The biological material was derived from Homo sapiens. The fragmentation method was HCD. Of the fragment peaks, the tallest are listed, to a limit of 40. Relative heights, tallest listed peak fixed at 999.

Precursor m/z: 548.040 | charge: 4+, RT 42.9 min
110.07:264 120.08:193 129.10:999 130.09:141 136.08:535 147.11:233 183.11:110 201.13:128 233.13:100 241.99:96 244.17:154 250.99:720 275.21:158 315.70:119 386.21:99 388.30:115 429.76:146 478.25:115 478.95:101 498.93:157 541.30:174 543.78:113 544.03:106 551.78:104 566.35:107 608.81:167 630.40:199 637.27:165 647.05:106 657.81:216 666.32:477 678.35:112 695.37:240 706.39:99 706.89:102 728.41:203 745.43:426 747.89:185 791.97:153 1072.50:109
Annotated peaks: 147.11 -> y1 +K, 275.21 -> y2 +K, 388.30 -> y3 +I, 630.40 -> y5 +NQ, 315.70 -> y5++, 745.43 -> y6 +D, 429.76 -> y7++ +L, 747.89 -> y12++, 498.93 -> y12+++, 695.37 -> b6, 478.25 -> b8++ +PY, 551.78 -> b9++ +F, 608.81 -> b10++ +N, 666.32 -> b11++ +D, 129.10 -> y1-H2O, 130.09 -> y1-NH3, 728.41 -> y6-NH3, 678.35 -> b6-NH3, 657.81 -> b11-NH3++, 543.78 -> p-NH3++++, 637.27 -> internal PYFND, 110.07 -> imm(H), 120.08 -> imm(F), 136.08 -> imm(Y), 544.03 -> p-NH3++++ iso1
Potential peptides: {"KMALNHPYFNDLDNQIKK": 0.99}
PTMs: none
Formula: C98H153N27O28S
Share of listed intensity explained: 71%
Cleavages seen: 10 of 17
Protein: Cyclin-dependent kinase 1 (CDK1, P06493)
Species: Homo sapiens
Order taken from the database: K1-H6, P7-Y8, N14-Q15